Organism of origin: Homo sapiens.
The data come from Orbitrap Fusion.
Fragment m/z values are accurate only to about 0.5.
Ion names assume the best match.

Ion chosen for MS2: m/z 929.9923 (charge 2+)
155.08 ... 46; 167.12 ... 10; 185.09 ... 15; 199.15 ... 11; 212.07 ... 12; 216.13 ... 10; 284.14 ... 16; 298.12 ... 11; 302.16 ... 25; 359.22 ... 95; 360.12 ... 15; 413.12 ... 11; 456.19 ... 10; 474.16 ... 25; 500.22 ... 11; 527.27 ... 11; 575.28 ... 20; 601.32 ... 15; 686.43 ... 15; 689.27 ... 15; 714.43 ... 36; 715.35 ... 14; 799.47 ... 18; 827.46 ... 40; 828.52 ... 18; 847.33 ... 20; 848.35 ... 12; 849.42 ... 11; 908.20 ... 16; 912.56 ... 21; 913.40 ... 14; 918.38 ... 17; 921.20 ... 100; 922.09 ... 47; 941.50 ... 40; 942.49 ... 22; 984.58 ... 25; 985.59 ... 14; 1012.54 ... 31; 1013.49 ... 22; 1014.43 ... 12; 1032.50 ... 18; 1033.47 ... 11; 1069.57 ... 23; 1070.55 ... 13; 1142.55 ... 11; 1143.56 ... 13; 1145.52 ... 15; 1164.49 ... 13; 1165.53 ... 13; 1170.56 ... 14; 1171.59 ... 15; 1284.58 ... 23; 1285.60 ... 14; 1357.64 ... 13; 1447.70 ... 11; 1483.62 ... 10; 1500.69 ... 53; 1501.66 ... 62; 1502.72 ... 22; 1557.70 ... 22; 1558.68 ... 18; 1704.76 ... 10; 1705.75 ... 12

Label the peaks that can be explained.
921.20 (precursor-18^2), 359.22 (y3), 1501.66 (b14 iso1), 1500.69 (b14), 155.08 (y1), 941.50 (b8), 827.46 (b7), 714.43 (b6), 1012.54 (b9), 984.58 (a9), 302.16 (y2), 474.16 (y4), 1069.57 (b10), 1284.58 (b12), 942.49 (b8 iso1), 1013.49 (b9 iso1), 1557.70 (b15), 575.28 (y5), 847.33 (y8), 1558.68 (b15 iso1), 828.52 (b7 iso1), 799.47 (a7), 1032.50 (y10), 918.38 (y9), 284.14 (y2-18), 601.32 (b5), 360.12 (y3 iso1), 1145.52 (y11), 689.27 (y6), 686.43 (a6), 1170.56 (b11), 715.35 (b6 iso1), 1285.60 (b12 iso1), 1070.55 (b10 iso1), 1705.75 (b16 iso1), 848.35 (y8 iso1), 1033.47 (y10 iso1), 500.22 (b4), 1704.76 (b16), 1483.62 (b14-17), 456.19 (y4-18)

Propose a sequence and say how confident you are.
R(+10.01)VYATILNAGTNTDGFK(+8.01) (secure, 99%)

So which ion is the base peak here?
Identity of m/z 921.20: precursor-18^2 - the whole peptide after loss of water.

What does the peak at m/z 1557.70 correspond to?
The ion b15 accounts for m/z 1557.70: the first 15 residues (RVYATILNAGTNTDG), charge 1+.

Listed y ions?
y1, y2, y3, y4, y5, y6, y8, y9, y10 and y11.

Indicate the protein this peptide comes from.
Fatty acid synthase (FASN, P49327), residues 241 to 257.